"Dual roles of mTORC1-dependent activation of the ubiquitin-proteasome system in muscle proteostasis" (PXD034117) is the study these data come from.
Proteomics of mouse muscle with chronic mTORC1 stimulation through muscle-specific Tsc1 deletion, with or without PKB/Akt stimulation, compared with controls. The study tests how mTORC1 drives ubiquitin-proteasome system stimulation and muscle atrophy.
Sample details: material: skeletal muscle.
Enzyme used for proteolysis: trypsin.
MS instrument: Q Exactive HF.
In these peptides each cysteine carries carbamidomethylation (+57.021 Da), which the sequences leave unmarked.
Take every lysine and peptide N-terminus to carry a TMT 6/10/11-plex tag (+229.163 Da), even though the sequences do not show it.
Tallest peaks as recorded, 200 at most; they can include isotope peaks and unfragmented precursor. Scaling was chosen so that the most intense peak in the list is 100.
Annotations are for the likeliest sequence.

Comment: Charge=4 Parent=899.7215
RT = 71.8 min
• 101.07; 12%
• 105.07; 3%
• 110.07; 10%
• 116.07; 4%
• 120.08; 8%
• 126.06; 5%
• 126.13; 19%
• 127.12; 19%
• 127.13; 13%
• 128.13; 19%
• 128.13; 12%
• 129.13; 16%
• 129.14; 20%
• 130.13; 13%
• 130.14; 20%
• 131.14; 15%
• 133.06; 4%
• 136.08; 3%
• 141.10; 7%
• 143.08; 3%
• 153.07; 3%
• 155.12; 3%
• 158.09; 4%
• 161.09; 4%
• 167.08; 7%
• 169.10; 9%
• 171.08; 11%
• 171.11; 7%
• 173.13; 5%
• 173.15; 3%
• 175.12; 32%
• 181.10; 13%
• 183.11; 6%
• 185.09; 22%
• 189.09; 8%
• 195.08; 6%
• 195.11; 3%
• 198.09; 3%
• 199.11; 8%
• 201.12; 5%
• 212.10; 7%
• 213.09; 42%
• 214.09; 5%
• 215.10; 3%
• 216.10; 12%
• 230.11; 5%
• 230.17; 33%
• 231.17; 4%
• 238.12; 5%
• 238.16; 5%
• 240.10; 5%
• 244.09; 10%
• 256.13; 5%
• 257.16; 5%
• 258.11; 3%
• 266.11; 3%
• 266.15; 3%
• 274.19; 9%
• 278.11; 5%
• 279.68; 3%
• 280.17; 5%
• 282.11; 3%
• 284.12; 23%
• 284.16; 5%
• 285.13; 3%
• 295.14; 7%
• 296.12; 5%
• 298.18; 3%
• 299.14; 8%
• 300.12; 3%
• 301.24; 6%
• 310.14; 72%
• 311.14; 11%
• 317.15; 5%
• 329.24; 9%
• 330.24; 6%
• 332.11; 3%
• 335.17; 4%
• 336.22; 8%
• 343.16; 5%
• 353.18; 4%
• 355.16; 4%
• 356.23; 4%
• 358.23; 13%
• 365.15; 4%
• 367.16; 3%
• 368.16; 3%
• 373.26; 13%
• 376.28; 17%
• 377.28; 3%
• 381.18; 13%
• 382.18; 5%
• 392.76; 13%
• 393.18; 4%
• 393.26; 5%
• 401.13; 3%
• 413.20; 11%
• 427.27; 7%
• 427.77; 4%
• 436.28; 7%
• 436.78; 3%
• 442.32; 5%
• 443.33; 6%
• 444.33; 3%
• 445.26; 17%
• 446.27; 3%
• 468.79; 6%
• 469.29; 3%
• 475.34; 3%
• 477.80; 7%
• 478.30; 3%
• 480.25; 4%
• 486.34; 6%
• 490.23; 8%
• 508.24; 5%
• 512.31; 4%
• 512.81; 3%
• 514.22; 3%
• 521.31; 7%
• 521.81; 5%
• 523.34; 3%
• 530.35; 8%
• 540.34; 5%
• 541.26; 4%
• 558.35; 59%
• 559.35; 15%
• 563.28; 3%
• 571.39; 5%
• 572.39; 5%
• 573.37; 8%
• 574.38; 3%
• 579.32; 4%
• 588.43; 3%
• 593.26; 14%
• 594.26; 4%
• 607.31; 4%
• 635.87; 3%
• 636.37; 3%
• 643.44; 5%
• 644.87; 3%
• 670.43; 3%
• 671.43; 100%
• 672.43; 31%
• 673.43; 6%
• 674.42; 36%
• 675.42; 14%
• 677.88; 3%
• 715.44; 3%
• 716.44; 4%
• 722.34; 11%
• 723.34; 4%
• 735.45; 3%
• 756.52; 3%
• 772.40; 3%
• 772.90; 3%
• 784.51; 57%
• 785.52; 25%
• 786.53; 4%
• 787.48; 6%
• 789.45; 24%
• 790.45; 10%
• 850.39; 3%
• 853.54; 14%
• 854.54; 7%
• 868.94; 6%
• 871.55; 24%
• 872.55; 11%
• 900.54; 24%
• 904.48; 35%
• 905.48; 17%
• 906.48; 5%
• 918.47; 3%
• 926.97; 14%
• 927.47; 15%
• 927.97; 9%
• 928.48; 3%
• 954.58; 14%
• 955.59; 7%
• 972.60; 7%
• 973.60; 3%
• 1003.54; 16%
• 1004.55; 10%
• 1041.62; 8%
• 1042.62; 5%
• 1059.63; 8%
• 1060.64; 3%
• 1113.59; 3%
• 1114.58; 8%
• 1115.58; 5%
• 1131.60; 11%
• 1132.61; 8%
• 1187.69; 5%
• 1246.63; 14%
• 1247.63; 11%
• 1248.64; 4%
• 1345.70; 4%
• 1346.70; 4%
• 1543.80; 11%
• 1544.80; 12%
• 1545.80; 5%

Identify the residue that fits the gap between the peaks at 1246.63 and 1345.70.
A residue mass of 99.07, that of valine (V), matches the observed gap of 99.07.

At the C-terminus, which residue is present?
The residue is arginine (R).

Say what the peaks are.
671.43 b4, 310.14 internal-PPD, 558.35 b3, 784.51 b5, 213.09 internal-PD, 674.42 y6, 904.48 y8, 230.17 whole tag, 175.12 y1, 672.43 b4 13C, 785.52 b5 13C, 871.55 b6, 789.45 y7, 284.12 internal-APD, 185.09 internal-PD-CO, 129.14 reporter, 130.14 reporter, 127.12 reporter, 128.13 reporter, 126.13 reporter, 445.26 b2, 905.48 y8 13C, 1003.54 y9, 129.13 reporter, 559.35 b3 13C, 131.14 reporter, 927.47 y17++ 13C, 853.54 b6-H2O, 1246.63 y11, 675.42 y6 13C, 926.97 y17++, 593.26 internal-PDAPPD, 954.58 b7-H2O, 130.13 reporter, 373.26 y3, 381.18 internal-PDAP, 127.13 reporter, 358.23 b1, 181.10 internal-PT-H2O, 128.13 reporter, 216.10 internal-SQ, 1544.80 y14 13C, 101.07 Q immonium, 1543.80 y14, 872.55 b6 13C, 1247.63 y11 13C, 311.14 internal-PPD 13C, 171.08 internal-ST-H2O, 413.20 internal-DPTV, 1131.60 y10, 790.45 y7 13C, 244.09 internal-DQ, 1004.55 y9 13C, 927.97 y17++ 13C2, 274.19 y2, 169.10 internal-AP, 573.37 y5, 189.09 internal-ST, 1114.58 y10-NH3, 530.35 a3, 199.11 internal-PT, 1059.63 b8, 1132.61 y10 13C, 1041.62 b8-H2O, 299.14 internal-TSQ-H2O, 212.10 internal-QT-H2O, 171.11 internal-PT-CO, 972.60 b7, 141.10 internal-AP-CO, 854.54 b6-H2O 13C, 955.59 b7-H2O 13C, 183.11 internal-SL-H2O, 673.43 b4 13C2, 486.34 y4, 201.12 internal-SL, 317.15 internal-TSQ, 508.24 internal-PPDPT, 1115.58 y10-NH3 13C, 906.48 y8 13C2, 280.17 internal-PTV-H2O, 1042.62 b8-H2O 13C, 257.16 y2-NH3, 214.09 internal-PD 13C, 643.44 a4, 1545.80 y14 13C2, 1187.69 b9, 173.13 internal-SL-CO, 540.34 b3-H2O, 343.16 internal-VDQ, 230.11 internal-QT, 1248.64 y11 13C2, 231.17 whole tag 13C, 161.09 internal-ST-CO, 1346.70 y12 13C, 1345.70 y12, 594.26 internal-PDAPPD 13C, 158.09 y1-NH3, 541.26 internal-PTVDQ, 607.31 internal-PPDPTV, 355.16 internal-APDA, 356.23 y3-NH3, 285.13 internal-APD 13C, 973.60 b7 13C, 1060.64 b8 13C, 1113.59 y10-H2O, 266.15 internal-APP, 446.27 b2 13C, 574.38 y5 13C, 195.11 internal-PP, 928.48 y17++ 13C3, 772.40 y14++, 298.18 internal-PTV, 756.52 a5, 332.11 internal-DDT, 198.09 internal-SQ-H2O, 772.90 y14++ 13C, 215.10 internal-VD

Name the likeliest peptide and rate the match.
{"QSLILSTSQTTAPDAPPDPTVDQVDDTSIVVR": 0.99}